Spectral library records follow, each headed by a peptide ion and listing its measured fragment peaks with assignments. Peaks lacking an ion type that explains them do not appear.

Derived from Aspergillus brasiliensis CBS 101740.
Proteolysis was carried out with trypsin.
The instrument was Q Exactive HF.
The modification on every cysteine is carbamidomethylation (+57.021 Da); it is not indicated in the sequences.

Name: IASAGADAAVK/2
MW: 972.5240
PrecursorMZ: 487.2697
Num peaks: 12
72.081 12 V immonium
84.081 12 K-NH3 immonium
86.097 100 L/I immonium
129.102 17 y1-H2O
147.113 13 y1
157.133 32 a2
185.128 24 b2
388.254 10 y4
478.253 16 parent-H2O²⁺
631.334 11 y7
789.405 17 y9
860.434 10 y10
Estimated confidence: secure